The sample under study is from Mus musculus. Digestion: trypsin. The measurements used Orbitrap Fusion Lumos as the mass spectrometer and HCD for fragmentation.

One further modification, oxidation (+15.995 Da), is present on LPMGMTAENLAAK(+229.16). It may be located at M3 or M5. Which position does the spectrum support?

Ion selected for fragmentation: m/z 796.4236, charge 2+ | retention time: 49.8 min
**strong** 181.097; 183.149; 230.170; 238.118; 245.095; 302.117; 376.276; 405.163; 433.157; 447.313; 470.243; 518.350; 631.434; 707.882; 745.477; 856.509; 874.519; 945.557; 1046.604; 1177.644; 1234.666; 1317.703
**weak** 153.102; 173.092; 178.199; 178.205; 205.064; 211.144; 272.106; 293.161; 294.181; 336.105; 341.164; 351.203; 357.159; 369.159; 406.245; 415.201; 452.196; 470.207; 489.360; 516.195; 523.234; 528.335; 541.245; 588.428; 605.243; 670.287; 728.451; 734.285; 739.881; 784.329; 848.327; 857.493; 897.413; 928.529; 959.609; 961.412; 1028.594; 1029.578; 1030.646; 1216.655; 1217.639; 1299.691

b4 at 415.201, y9 at 1177.644 and y10 at 1234.666 can be matched with the modification on M3, but not with it on M5. Site = M3; peptide = LPM(+15.99)GMTAENLAAK(+229.16).

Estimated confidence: 0.99
Fragment assignments: {"173.09": "internal TA", "183.15": "a2", "205.06": "internal M(+15.99)G", "211.14": "b2", "230.17": "cleaved tag", "245.10": "internal PM(+15.99)", "294.18": "b3-CH4SO", "302.12": "internal PM(+15.99)G", "336.11": "internal M(+15.99)GM", "351.20": "b4-CH4SO", "376.28": "y1", "415.20": "b4", "433.16": "internal PM(+15.99)GM", "447.31": "y2", "518.35": "y3", "605.24": "internal PM(+15.99)GMTA", "631.43": "y4", "707.88": "y12-CH4SO²⁺", "728.45": "y5-NH3", "739.88": "y12²⁺", "745.48": "y5", "856.51": "y6-H2O", "857.49": "y6-NH3", "874.52": "y6", "897.41": "b9-CH4SO", "928.53": "y7-NH3", "945.56": "y7", "961.41": "b9", "1028.59": "y8-H2O", "1029.58": "y8-NH3", "1046.60": "y8", "1177.64": "y9", "1216.66": "y10-H2O", "1217.64": "y10-NH3", "1234.67": "y10", "1317.70": "y11-CH4SO"}